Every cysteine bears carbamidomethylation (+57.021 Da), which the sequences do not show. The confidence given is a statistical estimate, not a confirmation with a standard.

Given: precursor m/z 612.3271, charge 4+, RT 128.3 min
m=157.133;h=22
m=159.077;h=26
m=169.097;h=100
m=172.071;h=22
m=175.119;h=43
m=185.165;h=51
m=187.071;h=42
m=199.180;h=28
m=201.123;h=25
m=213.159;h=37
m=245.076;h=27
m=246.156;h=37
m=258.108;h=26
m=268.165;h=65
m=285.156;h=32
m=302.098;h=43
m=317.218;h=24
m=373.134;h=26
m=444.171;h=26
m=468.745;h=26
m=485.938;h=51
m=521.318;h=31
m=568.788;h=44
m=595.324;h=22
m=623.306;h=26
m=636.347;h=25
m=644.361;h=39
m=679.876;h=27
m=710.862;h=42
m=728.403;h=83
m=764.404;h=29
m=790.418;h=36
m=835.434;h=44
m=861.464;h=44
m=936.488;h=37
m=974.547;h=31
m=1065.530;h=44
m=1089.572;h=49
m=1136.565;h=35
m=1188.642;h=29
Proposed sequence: VLMQDFTGVPAVVDLAAMRDGIK (probable, 90%)
Chemical formula: C108H180N28O32S2
Mass error: +1.3 ppm
Bonds covered: 10 of 22
From protein: Aconitate hydratase (acnA, Q5LR20)
Organism: Ruegeria pomeroyi
Peaks accounted for:
y3	317.218
y7	790.418
y8	861.464
y9	974.547
y10	1089.572
y11	1188.642
y12 2+	644.361
y13 2+	679.876
y14 2+	728.403
y14 3+	485.938
b2	213.159
b20 2+	1065.530
a2	185.165
internal VPA	268.165

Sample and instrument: Organisms in this study: Alteromonas macleodii and Ruegeria pomeroyi DSS-3. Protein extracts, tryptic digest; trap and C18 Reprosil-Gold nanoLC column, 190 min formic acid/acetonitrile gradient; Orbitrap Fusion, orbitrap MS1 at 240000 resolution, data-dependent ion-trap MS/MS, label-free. Recorded for this sample: strain: DSS-3; material: cells; medium: glucose + acetate. Protease for the digest: trypsin. Tandem mass spectra were obtained on Orbitrap Fusion.